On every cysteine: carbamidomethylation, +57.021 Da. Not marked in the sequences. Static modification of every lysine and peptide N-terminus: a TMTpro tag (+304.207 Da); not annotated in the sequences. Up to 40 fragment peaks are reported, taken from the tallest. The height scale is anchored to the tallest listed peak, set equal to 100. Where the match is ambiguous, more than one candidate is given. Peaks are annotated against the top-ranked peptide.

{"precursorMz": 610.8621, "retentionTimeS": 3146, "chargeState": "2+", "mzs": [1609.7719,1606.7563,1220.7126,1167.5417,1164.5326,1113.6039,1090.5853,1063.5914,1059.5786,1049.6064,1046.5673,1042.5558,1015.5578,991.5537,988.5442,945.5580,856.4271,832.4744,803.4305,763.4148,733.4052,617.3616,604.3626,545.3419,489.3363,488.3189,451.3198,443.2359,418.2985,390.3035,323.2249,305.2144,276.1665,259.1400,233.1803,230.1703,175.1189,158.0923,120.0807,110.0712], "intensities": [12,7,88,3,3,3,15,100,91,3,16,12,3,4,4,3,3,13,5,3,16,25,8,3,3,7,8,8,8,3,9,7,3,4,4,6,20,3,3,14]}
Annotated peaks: 158.0923 (y1-NH3), 175.1189 (y1), 259.1400 (y2-NH3), 276.1665 (y2), 305.2144 (whole tag), 390.3035 (a1), 418.2985 (b1), 488.3189 (y4), 489.3363 (b2), 604.3626 (b3), 617.3616 (y5), 733.4052 (b4), 803.4305 (y7), 832.4744 (b5), 945.5580 (b6), 1220.7126 (prec)
Best match: LADEVITR
P(correct): 99%
Could also be: n/a
Formula: C47[13C]7H94N12[15N]2O17
Calculated monoisotopic mass: 1219.7097 Da
Cleavages seen: 7 of 7
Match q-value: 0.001
Source protein: DDB1- and CUL4-associated factor 6 (Dcaf6, A0A8I5ZQH9)
Protein positions: 884-891
Species: Rattus norvegicus
Neutral mass: 1219.710 Da
Order not fixed by the main ion series: none

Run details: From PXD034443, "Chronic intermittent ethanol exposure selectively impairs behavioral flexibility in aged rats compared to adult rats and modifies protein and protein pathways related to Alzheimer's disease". Derived from Rattus norvegicus. Recorded for this sample: material: hippocampus; time: aged (70 weeks old at start); tmt mix: ethanol gavage and water gavage rats; fraction: 19. Digestion enzyme: trypsin. Which instrument? Q Exactive HF.